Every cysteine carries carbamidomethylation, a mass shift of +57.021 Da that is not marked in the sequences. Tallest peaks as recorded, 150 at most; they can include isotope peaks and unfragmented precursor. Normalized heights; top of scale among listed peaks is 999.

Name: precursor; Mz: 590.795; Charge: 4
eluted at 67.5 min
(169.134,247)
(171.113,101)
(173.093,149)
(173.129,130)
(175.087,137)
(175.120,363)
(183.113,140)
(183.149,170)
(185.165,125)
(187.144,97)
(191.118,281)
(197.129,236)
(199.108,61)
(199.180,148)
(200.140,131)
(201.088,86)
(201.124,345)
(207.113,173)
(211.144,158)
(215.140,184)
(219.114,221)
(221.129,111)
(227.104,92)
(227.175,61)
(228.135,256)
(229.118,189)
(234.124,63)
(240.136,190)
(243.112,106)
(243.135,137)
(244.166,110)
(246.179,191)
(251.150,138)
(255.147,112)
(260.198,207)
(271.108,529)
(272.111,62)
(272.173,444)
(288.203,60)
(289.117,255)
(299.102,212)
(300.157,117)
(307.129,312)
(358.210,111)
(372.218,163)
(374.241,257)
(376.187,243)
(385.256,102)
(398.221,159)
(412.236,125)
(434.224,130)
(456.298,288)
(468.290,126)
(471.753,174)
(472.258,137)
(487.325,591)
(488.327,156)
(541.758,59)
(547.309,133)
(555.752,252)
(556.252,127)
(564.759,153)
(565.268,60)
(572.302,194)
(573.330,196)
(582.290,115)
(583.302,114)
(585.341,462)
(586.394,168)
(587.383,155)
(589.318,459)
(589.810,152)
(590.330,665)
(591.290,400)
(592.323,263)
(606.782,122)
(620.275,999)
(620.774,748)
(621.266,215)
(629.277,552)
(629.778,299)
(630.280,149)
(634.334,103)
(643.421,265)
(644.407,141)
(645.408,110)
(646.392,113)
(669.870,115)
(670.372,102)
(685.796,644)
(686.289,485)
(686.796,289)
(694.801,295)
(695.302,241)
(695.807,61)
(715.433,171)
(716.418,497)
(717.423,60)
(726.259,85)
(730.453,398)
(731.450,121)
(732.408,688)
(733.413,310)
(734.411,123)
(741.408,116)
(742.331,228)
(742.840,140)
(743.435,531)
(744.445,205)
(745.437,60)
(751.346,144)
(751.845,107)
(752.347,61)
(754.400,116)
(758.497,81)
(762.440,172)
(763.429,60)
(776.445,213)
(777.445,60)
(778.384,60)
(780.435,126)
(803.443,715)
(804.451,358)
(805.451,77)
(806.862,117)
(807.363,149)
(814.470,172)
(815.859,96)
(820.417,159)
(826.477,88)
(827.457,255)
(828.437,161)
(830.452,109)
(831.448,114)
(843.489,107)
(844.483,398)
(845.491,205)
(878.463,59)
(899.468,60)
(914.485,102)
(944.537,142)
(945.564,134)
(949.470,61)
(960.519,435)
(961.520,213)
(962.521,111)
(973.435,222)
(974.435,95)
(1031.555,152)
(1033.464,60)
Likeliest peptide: [Acetyl]-TREGNDLYHEMIESGVINLK [60%]; another sequence or form [40%]
Peak labels:
y2	260.20
y3	374.24
y4	487.33
y4^2	244.17
y5	586.39
y6	643.42
y7	730.45
b9^2	564.76
b10^2	629.28
b11^2	694.80
b12^2	751.35
b13^2	815.86
b8-H2O	973.44
b9-H2O^2	555.75
b10-H2O^2	620.28
b11-H2O^2	685.80
b11-NH3^2	686.29
b12-H2O^2	742.33
b13-H2O^2	806.86
a2	272.17
y4+i	488.33
b9-H2O^2+i	556.25
b10-H2O^2+i	620.77
b10^2+i	629.78
b10^2+2i	630.28
b11-NH3^2+i	686.80
b11^2+i	695.30
b11^2+2i	695.81
y7+i	731.45
b12-H2O^2+i	742.84
b12^2+i	751.85
b12^2+2i	752.35
b13-H2O^2+i	807.36
b8-H2O+i	974.44

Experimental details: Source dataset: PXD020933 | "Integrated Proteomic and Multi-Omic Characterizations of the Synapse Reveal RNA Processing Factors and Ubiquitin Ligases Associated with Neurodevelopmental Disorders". Organisms in this study: Homo sapiens and Mus musculus. The sample: strain: hiPSC-derived induced neurons; material: induced neurons; time: 3 weeks; extract: postsynaptic density fraction. The digestion used trypsin. Run on Q Exactive, fragmented with HCD.